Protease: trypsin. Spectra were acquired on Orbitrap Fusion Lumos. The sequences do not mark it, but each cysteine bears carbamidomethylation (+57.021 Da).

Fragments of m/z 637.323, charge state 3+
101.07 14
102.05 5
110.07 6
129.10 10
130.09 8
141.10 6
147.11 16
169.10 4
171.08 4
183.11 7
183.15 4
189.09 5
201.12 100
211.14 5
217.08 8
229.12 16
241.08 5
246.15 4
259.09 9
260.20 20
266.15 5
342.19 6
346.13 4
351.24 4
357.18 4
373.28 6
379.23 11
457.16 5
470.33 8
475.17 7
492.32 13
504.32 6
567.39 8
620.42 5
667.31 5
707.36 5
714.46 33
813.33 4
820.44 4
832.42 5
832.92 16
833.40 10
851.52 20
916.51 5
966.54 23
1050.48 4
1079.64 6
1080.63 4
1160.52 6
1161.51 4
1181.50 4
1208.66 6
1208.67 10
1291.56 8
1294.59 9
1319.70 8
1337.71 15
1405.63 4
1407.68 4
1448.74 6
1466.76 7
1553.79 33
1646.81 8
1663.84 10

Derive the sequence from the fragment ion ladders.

Taking the precursor at m/z 637.323 with its charge of 3+, we get a neutral mass of 1908.947 Da.

y ladder (C-terminus first), start = water + proton (19.018):
y1 147.11: +128.09 = K
y2 260.20: +113.09 = L/I
y3 373.28: +113.08 = L/I
y4 504.32: +131.04 = M
y6 714.46: +210.14 = a gap consistent with L/I + P
y7 851.52: +137.06 = H
y8 966.54: +115.02 = D
y9 1079.64: +113.10 = L/I
y10 1208.67: +129.03 = E
y11 1337.71: +129.04 = E
y12 1466.76: +129.05 = E
y13 1553.79: +87.03 = S
Taking the last y ion from MH+ leaves 356.16 = an unassigned stretch

b-ion series, N-terminus onward, starting at 1.007 (a proton):
b2 229.12: +228.11 = a gap consistent with D + L/I, or E + V, or M + P
b3 357.18: +128.06 = Q

Reading, N- to C-terminus: {228.11}QSEEELDH{210.14}MLLK (unresolved stretches are given as masses). Read L as L or I.

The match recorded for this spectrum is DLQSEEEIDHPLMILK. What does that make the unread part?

- DL: calculated 228.111, observed 228.11
- PL: calculated 210.137, observed 210.14
Peptide mass: 1908.950 Da (calculated).

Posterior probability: 0.99
Annotation: 147.11 is y_1; 260.20 is y_2; 373.28 is y_3; 504.32 is y_4; 714.46 is y_6; 851.52 is y_7; 966.54 is y_8; 1079.64 is y_9; 1208.67 is y_10; 1337.71 is y_11; 1466.76 is y_12; 1553.79 is y_13; 229.12 is b_2; 357.18 is b_3; 129.10 is y_1-H2O; 130.09 is y_1-NH3; 1319.70 is y_11-H2O; 1448.74 is y_12-H2O; 1663.84 is y_14-H2O; 832.42 is y_14-H2O++; 832.92 is y_14-NH3++; 813.33 is b_7-H2O; 201.12 is a_2; 183.15 is int(PL-CO); 189.09 is int(SE-CO); 211.14 is int(PL); 217.08 is int(SE); 241.08 is int(EE-H2O); 259.09 is int(EE); 342.19 is int(PLM); 346.13 is int(SEE); 475.17 is int(SEEE); 101.07 is imm Q; 102.05 is imm E; 110.07 is imm H